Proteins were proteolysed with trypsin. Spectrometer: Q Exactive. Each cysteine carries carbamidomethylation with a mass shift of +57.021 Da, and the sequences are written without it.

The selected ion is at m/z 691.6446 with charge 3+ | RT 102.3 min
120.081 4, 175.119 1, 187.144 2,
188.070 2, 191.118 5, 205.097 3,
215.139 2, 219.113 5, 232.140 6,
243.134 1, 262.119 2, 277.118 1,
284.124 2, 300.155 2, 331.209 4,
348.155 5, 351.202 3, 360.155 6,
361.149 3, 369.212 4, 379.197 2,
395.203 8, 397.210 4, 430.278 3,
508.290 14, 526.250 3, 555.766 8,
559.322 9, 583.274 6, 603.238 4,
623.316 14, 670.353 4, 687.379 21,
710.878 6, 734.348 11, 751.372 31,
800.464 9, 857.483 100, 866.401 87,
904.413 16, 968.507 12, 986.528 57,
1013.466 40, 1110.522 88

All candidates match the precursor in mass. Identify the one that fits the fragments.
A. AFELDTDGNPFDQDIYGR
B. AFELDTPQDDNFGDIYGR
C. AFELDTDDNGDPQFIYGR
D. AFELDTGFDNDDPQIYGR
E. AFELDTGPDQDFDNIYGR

A, that is, AFELDTDGNPFDQDIYGR. Totals of matched b and y ions: 12 for A, 7 for B, 6 for C, 7 for D and 7 for E.

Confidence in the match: high
Labelled peaks:
m/z 120.081: Imm-F
m/z 175.119: y1+
m/z 191.118: a2+
m/z 215.139: internal EL-CO
m/z 219.113: b2+
m/z 232.140: y2+
m/z 243.134: internal EL
m/z 277.118: internal FE
m/z 348.155: b3+
m/z 360.155: internal PFD
m/z 395.203: y3+
m/z 508.290: y4+
m/z 555.766: y9++
m/z 603.238: internal PFDQD
m/z 623.316: y5+
m/z 734.348: y6-NH3+
m/z 751.372: y6+
m/z 866.401: y7+
m/z 1013.466: y8+
m/z 1110.522: y9+